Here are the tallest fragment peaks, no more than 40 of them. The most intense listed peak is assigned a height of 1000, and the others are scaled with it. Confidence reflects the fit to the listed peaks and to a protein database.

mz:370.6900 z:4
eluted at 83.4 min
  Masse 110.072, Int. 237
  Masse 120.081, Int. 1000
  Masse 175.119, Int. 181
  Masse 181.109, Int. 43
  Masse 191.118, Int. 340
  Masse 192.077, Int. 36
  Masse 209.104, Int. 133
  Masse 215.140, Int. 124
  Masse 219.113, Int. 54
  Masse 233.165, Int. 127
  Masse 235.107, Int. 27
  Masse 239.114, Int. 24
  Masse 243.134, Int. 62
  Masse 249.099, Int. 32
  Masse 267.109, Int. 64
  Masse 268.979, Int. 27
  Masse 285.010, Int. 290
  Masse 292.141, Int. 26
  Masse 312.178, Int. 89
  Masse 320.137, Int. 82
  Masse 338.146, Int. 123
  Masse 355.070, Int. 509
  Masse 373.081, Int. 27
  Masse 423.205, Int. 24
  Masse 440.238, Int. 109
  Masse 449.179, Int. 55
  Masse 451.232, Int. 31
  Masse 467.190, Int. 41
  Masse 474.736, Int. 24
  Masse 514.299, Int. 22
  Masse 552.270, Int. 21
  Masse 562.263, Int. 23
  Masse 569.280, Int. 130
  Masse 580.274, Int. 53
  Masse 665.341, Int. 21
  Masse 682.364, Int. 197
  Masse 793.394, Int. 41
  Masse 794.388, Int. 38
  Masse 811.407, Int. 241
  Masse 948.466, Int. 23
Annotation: 110.072 H immonium, 120.081 F immonium, 175.119 y1, 181.109 AH-CO internal, 191.118 a2, 209.104 AH internal, 215.140 LE-CO internal, 219.113 b2, 239.114 HE-CO internal, 243.134 LE internal, 249.099 HE-H2O internal, 267.109 HE internal, 312.178 y2, 320.137 EAH-H2O internal, 338.146 EAH internal, 440.238 y3, 451.232 LEAH internal, 467.190 EAHE internal, 474.736 y7++, 569.280 y4, 665.341 y5-NH3, 682.364 y5, 793.394 y6-H2O, 794.388 y6-NH3, 811.407 y6, 948.466 y7
Assignment: AFLEAHELEQHR
Confidence in the match: very strong, 99%
PTMs: none | Monoisotopic mass: 1478.7266 Da | Mass error: +2.9 ppm | Explained intensity: 73% | Backbone bonds with an ion: 8 of 11 | Source protein: Zinc finger protein 629 (ZNF629, Q9UEG4) | Taxon: Homo sapiens | Neutral mass: 1478.731 Da

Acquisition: Sample organism: Homo sapiens. Experimental condition: strain: HEK293T; material: cells; method: Q Exactive, data-dependent MS/MS. Digestion protease: trypsin. Peptide fragmentation: HCD.